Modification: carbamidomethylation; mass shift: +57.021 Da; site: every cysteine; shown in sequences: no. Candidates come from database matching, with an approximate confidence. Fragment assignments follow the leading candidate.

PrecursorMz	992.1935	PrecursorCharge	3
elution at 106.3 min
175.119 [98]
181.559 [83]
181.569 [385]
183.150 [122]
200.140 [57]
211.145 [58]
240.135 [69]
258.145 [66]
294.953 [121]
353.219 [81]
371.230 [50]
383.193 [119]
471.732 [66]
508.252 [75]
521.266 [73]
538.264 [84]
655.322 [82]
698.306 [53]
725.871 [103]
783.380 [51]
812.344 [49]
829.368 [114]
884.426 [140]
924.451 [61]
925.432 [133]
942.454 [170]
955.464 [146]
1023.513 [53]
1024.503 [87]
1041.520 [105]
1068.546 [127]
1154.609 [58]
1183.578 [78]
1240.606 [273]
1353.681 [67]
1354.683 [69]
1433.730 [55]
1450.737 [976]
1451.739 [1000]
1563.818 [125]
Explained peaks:
mz,ion
175.12,y1 +R
508.25,y4 +FAD
655.32,y5 +F
783.38,y6 +Q
884.43,y7 +T
955.46,y8 +A
1068.55,y9 +L
1183.58,y10 +D
1240.61,y11 +G
1353.68,y12 +I
1450.74,y13 +P
725.87,y13(2+)
1563.82,y14 +L
829.37,b8
942.45,b9 +I
1041.52,b10 +V
1154.61,b11 +L
698.31,b7-NH3
812.34,b8-NH3
924.45,b9-H2O
925.43,b9-NH3
1023.51,b10-H2O
1024.50,b10-NH3
200.14,a2
183.15,internal LP-CO
211.15,internal LP
240.14,internal SK(ac)-H2O
258.15,internal SK(ac)
353.22,internal LSK(ac)-H2O
371.23,internal LSK(ac)
383.19,internal PIGD
1354.68,y12 isotope
1451.74,y13 isotope
Rank 1: QVEETGANIVLSK(ac)LPIGDLATQFFADR (confidence 99%)
Modifications: acetylation on K13
Molecular formula: C133H212N34O43
Theoretical neutral mass: 2973.5448 Da
Mass error: +4.7 ppm
Cleavages seen: 16 of 26
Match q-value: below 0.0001
Organism: Saccharomyces cerevisiae
Measured neutral mass: 2973.559 Da
Residues whose order the peaks leave open: Q1-N8, S12-K13, F24-D26

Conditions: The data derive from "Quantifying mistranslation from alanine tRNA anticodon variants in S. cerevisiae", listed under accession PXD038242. Species of origin: Saccharomyces cerevisiae. Conditions of this sample: material: cells; medium: medium lacking leucine and uracil. Digestion: trypsin. Instrument: Orbitrap Eclipse, HCD.